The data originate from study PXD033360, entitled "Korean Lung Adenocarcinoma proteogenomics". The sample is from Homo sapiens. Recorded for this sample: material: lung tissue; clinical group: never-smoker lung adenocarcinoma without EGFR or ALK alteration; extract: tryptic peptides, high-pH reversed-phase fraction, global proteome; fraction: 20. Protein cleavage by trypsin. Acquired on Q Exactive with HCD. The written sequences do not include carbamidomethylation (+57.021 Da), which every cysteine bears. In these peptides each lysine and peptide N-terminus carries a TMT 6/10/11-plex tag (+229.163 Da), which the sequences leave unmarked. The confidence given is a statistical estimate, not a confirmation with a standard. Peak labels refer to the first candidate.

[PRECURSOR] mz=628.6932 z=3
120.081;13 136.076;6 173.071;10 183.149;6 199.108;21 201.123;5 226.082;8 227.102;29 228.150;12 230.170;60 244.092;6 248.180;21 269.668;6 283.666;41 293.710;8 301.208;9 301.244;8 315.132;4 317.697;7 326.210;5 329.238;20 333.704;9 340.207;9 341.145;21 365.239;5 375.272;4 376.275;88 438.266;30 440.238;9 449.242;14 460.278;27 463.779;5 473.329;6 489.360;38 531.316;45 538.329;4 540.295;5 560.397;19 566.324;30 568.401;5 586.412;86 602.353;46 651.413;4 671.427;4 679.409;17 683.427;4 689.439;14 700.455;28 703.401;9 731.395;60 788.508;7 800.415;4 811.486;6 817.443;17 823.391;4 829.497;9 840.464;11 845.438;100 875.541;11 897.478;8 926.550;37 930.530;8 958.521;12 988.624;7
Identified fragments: b6 = 845.438, y1 = 376.275, y3 = 586.412, b5 = 731.395, whole tag = 230.170, b4 = 602.353, b3 = 531.316, y2 = 489.360, y6 = 926.550, int. PE = 227.102, y4 = 700.455, b2 = 460.278, int. PE-CO = 199.108, int. PEN = 341.145, b1 = 329.238, a6 = 817.443, b7 = 958.521, a5 = 703.401, y5 = 829.497, a7 = 930.530, int. EN-H2O = 226.082, y3(2+) = 293.710, a1 = 301.244, y5-H2O = 811.486, int. EN = 244.092, y3-H2O = 568.401, y6(2+) = 463.779, y4-NH3 = 683.427, int. AEN = 315.132
Sequence: VMAAENIPENPLK [0.99]
PTMs: only the fixed ones
Formula: C78[13C]8H144N18[15N]2O24S
Calculated monoisotopic mass: 1883.0592 Da
Mass error: -0.8 ppm
Matched intensity: 68%
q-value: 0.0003
Precursor neutral mass: 1883.058 Da
Order taken from the database: none